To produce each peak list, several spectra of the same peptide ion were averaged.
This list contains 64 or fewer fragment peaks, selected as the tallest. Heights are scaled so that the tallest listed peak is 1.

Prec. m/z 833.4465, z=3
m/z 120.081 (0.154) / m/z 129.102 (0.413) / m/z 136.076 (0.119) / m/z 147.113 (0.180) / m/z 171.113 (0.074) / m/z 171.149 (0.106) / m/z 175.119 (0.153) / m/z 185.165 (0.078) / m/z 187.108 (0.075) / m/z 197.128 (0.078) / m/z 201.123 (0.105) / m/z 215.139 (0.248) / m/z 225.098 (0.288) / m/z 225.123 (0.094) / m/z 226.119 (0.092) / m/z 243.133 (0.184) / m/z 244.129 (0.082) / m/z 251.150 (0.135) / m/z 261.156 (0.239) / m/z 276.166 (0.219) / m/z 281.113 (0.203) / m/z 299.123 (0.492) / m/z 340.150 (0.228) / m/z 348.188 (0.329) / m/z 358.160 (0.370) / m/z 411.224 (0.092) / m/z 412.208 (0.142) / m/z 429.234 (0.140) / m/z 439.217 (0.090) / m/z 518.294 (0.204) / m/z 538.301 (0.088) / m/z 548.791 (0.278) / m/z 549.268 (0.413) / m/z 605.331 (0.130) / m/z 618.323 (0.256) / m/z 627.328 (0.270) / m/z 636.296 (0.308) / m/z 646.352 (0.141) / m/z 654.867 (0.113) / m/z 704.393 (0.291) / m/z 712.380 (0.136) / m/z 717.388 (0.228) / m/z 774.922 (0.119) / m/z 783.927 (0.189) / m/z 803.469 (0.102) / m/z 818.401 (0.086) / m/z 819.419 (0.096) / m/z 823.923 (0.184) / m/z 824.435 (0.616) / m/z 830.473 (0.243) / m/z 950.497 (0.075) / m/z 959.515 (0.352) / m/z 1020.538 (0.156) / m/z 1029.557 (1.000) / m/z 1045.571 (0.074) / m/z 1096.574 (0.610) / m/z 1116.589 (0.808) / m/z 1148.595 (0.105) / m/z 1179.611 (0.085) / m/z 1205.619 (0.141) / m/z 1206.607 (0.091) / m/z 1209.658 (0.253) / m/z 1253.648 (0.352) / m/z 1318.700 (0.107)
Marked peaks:
- 824.435: y15-18^2
- 1096.574: y10
- 129.102: y1-18
- 358.160: internal ELD
- 959.515: y9
- 348.188: y3
- 548.791: y10^2
- 1209.658: y11
- 830.473: y8
- 261.156: y2
- 340.150: internal ELD-18
- 717.388: y7
- 518.294: y5
- 147.113: y1
- 120.081: immonium F
- 646.352: y6
- 712.380: y13^2
- 605.331: y11^2
- 654.867: y12^2
- 244.129: y2-17
Match: FSVLTERELDVLHELAQGLSNK (high)
Modifications: none
Theoretical neutral mass: 2497.3177 Da
Matched intensity: 38%
Species: Escherichia coli

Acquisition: This sample is of Escherichia coli origin. Peptide fragmentation: HCD.